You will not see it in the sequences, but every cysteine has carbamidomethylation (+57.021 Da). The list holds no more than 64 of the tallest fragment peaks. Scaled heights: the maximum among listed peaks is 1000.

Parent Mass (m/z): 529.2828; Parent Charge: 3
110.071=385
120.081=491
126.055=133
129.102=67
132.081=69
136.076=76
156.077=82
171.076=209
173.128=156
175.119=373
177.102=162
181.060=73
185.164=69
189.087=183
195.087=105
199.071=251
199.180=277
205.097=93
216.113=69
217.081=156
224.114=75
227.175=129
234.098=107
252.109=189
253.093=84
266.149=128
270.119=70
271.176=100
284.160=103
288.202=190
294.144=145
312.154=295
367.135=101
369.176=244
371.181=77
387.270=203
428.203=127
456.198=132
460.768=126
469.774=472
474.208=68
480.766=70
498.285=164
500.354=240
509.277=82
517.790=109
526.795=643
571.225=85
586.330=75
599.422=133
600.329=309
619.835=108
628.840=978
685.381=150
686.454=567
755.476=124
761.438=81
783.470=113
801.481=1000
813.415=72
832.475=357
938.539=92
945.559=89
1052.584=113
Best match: ESLGFGGHN[Deamidated]SVLVLR
Conf.: secure, 99%
Theoretical neutral mass: 1584.8260 Da | Share of listed intensity explained: 72% | From protein: 3-oxoacyl-[acyl-carrier-protein] synthase 2 (fabF, B5Y774) | Location: 388-402 | Protein's organism: Coprothermobacter proteolyticus | Stretches of unproven order: E1-S2
Interpreted peaks: {"y1": 175.12, "y2": 288.20, "y3": 387.27, "y4": 500.35, "y5": 599.42, "y6": 686.45, "y7": 801.48, "y8": 938.54, "y8++": 469.77, "y9++": 498.29, "y10": 1052.58, "y10++": 526.80, "y11++": 600.33, "y12++": 628.84, "y13++": 685.38, "b2": 217.08, "y2-NH3": 271.18, "y7-H2O": 783.47, "y8-H2O++": 460.77, "y10-H2O++": 517.79, "y12-H2O++": 619.84, "b2-H2O": 199.07, "b3-H2O": 312.15, "b4-H2O": 369.18, "a2": 189.09, "GF-CO internal": 177.10, "GH internal": 195.09, "GF internal": 205.10, "GGH internal": 252.11, "HN[Deamidated] internal": 253.09, "GGHN[Deamidated] internal": 367.14, "Imm-H": 110.07, "Imm-F": 120.08}

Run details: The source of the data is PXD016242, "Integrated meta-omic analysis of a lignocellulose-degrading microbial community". The sample: organism: SEM1b microbial consortium (Ruminiclostridium thermocellum, Coprothermobacter proteolyticus, Methanothermobacter thermautotrophicus and others); material: cells from culture; medium: spruce cellulose medium; time: 18 h. Enzyme: trypsin. MS instrument: Q Exactive | fragmentation: HCD.